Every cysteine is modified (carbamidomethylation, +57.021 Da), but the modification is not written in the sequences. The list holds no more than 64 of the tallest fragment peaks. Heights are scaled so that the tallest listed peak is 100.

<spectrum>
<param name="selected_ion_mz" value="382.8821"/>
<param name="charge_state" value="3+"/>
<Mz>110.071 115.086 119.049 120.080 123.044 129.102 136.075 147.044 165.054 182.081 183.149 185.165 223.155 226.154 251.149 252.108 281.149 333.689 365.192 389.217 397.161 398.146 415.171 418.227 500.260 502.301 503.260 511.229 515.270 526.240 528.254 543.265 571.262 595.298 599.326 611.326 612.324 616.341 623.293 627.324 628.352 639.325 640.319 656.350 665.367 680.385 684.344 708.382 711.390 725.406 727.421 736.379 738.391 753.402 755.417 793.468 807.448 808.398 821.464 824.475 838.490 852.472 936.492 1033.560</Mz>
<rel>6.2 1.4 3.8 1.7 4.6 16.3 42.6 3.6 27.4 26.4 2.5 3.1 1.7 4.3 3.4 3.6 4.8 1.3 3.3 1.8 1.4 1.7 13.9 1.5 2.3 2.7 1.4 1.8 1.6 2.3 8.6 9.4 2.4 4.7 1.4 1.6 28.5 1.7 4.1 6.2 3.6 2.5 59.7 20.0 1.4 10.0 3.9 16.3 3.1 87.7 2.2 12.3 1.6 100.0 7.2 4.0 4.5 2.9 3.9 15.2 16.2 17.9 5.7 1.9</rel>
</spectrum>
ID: IPKYNHLVY (99%)
Mods: none | Formula: C56H83N13O13 | Calculated monoisotopic mass: 1145.6233 Da | Precursor mass error: +1.0 ppm | Explained intensity: 59% | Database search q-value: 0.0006 | From protein: E3 ubiquitin-protein ligase UBR5 (UBR5, O95071) | Measured neutral mass: 1145.624 Da
Peak assignments:
* 182.081 = y1
* 281.149 = y2
* 808.398 = y6
* 936.492 = y7
* 502.301 = b4
* 616.341 = b5
* 753.402 = b6
* 736.379 = b6-NH3
* 183.149 = a2
* 725.406 = a6
* 365.192 = int NHL
* 389.217 = int PKY
* 415.171 = int YNH
* 503.260 = int PKYN
* 528.254 = int YNHL
* 543.265 = int KYNH
* 640.319 = int PKYNH
* 110.071 = imm H
* 136.075 = imm Y

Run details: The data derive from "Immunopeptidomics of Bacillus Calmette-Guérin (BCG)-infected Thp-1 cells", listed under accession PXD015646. No protease was added before measurement. Run on Orbitrap Fusion Lumos.